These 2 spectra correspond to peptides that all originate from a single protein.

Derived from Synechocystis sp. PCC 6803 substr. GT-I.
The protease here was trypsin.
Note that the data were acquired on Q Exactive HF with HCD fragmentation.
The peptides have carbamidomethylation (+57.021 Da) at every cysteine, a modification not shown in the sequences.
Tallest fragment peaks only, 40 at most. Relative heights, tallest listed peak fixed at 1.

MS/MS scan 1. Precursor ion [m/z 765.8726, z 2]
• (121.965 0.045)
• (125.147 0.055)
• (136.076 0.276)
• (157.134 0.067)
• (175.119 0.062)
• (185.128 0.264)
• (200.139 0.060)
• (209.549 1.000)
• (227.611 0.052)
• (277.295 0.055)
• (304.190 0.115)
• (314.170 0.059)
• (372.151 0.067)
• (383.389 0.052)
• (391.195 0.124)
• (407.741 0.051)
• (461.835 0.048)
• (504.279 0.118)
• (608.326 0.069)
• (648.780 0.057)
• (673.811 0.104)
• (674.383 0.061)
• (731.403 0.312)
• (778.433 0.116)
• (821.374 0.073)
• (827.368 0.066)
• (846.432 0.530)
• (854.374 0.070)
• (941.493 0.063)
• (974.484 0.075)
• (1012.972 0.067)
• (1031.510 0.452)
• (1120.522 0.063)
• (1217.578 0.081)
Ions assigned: 175.12 is y1, 391.20 is y3, 504.28 is y4, 674.38 is y6, 731.40 is y7, 846.43 is y8, 974.48 is y9, 1031.51 is y10, 1217.58 is y12, 673.81 is y13++, 185.13 is b2, 314.17 is b3, 157.13 is a2, 372.15 is int N(+0.98)AGQ
Putative peptide: IAEN(+0.98)AGQN(+0.98)GAVISER - probable, 95%

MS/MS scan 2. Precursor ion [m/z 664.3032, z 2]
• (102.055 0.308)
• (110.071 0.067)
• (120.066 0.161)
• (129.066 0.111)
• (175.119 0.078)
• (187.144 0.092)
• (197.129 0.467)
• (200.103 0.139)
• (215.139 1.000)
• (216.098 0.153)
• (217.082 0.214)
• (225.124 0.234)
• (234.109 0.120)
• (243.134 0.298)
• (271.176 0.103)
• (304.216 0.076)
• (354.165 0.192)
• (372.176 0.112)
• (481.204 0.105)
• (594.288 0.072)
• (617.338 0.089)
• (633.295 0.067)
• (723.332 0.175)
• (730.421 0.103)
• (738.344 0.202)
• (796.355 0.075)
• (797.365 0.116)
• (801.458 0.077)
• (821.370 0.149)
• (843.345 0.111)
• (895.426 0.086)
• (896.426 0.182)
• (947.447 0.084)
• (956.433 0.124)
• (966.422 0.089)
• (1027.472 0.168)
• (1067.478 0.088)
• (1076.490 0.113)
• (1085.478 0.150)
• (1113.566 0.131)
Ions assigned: 120.07 is y1, 234.11 is y2, 843.35 is y7, 956.43 is y8, 1085.48 is y9, 243.13 is b2, 372.18 is b3, 216.10 is y2-H2O, 217.08 is y2-NH3, 225.12 is b2-H2O, 354.17 is b3-H2O, 947.45 is b8-H2O, 1076.49 is b9-H2O, 102.06 is a1, 215.14 is a2, 481.20 is int EDHV, 110.07 is imm. H
Putative peptide: EIELEDHVENT - confident, 99%

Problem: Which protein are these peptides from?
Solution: Chaperonin GroEL 1 (groEL1, Q05972).

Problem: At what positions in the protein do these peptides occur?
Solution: EIELEDHVENT (58-68), IAENAGQNGAVISER (454-468).

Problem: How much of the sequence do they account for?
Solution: Residue count: 26 covered of 541 total (5%).